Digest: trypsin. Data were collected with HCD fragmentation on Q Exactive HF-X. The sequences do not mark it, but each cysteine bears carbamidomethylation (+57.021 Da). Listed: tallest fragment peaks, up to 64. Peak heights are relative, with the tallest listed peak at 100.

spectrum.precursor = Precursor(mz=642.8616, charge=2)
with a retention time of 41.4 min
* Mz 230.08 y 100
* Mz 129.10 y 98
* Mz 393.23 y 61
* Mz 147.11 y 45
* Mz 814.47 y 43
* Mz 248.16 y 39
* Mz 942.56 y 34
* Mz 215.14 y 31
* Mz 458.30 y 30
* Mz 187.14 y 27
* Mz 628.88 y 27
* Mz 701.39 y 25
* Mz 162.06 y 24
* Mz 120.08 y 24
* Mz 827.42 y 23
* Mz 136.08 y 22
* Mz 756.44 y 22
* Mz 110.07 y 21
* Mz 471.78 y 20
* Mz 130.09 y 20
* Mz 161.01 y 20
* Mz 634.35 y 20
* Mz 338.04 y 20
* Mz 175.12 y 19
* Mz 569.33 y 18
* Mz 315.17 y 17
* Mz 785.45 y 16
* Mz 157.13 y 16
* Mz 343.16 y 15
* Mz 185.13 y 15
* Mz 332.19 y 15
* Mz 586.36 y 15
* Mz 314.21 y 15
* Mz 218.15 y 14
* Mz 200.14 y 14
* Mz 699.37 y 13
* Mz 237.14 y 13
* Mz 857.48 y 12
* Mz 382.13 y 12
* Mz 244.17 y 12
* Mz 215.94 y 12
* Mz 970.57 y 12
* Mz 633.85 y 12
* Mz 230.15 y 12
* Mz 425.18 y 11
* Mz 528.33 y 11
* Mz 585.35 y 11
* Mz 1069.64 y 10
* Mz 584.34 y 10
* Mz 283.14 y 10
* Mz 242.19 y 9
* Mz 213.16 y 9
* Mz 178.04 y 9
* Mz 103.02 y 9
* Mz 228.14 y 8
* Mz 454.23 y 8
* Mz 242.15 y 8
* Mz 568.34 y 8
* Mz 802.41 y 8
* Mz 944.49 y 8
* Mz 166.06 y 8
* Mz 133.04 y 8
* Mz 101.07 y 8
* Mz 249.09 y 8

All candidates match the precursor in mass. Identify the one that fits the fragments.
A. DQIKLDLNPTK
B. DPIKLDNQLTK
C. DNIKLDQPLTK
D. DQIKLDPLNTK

Answer C: DNIKLDQPLTK. How many b and y ions match? 3 for A, 3 for B, 15 for C and 3 for D.

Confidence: 0.99
Annotation:
101.07  immonium Q
129.10  y1-H2O
130.09  y1-NH3
147.11  y1
187.14  internal LT-CO
200.14  internal NI-CO
215.14  internal LT
228.14  internal NI
230.08  b2
230.15  y2-H2O
242.19  internal IK
248.16  y2
315.17  a3
343.16  b3
454.23  b4-NH3
458.30  y4
471.78  y8^2
528.33  y9^2
568.34  y5-H2O
569.33  y5-NH3
584.34  b5
585.35  y10^2
586.36  y5
633.85  precursor-H2O^2
634.35  precursor-NH3^2
699.37  b6
701.39  y6
814.47  y7
827.42  b7
942.56  y8